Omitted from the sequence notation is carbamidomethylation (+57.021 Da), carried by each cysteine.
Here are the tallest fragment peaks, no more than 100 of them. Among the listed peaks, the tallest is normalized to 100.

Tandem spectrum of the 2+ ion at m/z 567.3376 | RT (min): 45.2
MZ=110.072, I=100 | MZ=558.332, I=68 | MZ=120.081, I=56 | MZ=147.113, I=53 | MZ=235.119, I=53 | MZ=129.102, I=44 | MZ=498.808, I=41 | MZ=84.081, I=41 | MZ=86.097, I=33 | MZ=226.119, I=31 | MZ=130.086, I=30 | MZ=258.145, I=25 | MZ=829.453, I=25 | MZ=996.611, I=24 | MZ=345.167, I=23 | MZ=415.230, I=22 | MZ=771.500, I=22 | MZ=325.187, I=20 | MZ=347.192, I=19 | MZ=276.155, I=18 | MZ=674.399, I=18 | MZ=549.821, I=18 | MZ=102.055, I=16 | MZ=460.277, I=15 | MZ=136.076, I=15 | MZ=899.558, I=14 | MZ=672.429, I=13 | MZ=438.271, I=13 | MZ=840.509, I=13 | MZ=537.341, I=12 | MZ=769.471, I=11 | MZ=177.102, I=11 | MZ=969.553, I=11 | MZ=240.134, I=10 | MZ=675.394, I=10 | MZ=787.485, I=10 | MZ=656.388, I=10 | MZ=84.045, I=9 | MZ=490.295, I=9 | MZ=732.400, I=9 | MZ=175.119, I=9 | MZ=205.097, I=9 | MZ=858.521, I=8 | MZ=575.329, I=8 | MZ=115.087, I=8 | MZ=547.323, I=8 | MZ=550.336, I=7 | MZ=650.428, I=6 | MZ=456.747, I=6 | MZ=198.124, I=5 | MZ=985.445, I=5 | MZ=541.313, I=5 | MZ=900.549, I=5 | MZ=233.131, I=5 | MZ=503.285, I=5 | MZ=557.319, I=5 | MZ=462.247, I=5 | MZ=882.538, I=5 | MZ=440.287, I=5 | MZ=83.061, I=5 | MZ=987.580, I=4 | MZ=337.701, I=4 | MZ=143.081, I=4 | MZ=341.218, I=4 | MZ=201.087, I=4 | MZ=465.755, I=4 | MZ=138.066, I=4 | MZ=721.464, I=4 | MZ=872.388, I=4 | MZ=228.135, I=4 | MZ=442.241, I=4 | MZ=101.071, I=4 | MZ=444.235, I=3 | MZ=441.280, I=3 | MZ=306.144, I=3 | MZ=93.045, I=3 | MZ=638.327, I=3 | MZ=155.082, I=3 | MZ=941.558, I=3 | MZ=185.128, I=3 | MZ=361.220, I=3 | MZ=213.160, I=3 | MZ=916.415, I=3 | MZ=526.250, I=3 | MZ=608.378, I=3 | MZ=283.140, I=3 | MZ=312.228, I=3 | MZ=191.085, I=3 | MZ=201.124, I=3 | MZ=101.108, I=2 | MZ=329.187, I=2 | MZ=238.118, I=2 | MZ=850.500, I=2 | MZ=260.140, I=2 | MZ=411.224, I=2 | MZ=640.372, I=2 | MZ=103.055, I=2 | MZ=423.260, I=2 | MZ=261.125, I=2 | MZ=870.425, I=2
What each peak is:
| m/z | ion |
|---|---|
| 147.11 | y1 +K |
| 276.16 | y2 +E |
| 347.19 | y3 +A |
| 460.28 | y4 +L |
| 672.43 | y6 +IV |
| 771.50 | y7 +V |
| 899.56 | y8 +Q |
| 996.61 | y9 +P |
| 498.81 | y9++ |
| 235.12 | b2 +HP |
| 462.25 | b4 +QV |
| 575.33 | b5 +I |
| 674.40 | b6 +V |
| 337.70 | b6++ |
| 787.49 | b7 +L |
| 858.52 | b8 +A |
| 129.10 | y1-H2O |
| 130.09 | y1-NH3 |
| 258.15 | y2-H2O |
| 882.54 | y8-NH3 |
| 441.28 | y8-H2O++ |
| 490.30 | y9-NH3++ |
| 345.17 | b3-H2O |
| 444.24 | b4-H2O |
| 557.32 | b5-H2O |
| 656.39 | b6-H2O |
| 769.47 | b7-H2O |
| 840.51 | b8-H2O |
| 969.55 | b9-H2O |
| 558.33 | precursor-H2O++ |
| 185.13 | internal LA |
| 198.12 | internal PQ-CO |
| 201.09 | internal AE |
| 213.16 | internal VI |
| 226.12 | internal PQ |
| 228.14 | internal QV |
| 312.23 | internal VIV |
| 325.19 | internal PQV |
| 341.22 | internal QVI |
| 438.27 | internal PQVI |
| 440.29 | internal QVIV |
| 537.34 | internal PQVIV |
| 650.43 | internal PQVIVL |
| 84.05 | imm(E-H2O) |
| 84.08 | imm(K-NH3) |
| 86.10 | imm(L/I) |
| 101.07 | imm(Q) |
| 101.11 | imm(K) |
| 102.06 | imm(E) |
| 110.07 | imm(H) |
Potential peptides: {"HPQVIVLAEK": "99%"}
Formula: C52H88N14O14
Explained intensity: 73%
Backbone bonds with an ion: 9 of 9
Protein: Endoglucanase E (PBR_1985, D8DWF3)
Organism: Segatella baroniae
Measured neutral mass: 1132.661 Da
Probable second peptide in the scan: GFTPGQSVVSR/2 at m/z 567.80, with y1 175.12, b2 205.10, b3 306.14, y3 361.22, y5 547.32, y7 732.40, y8 829.45

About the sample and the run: Origin (species): Segatella baroniae B14. Conditions of this sample: strain: B14; material: cells; medium: M2-B. Protease used: trypsin. The instrument was Q Exactive HF, and the fragmentation method was HCD.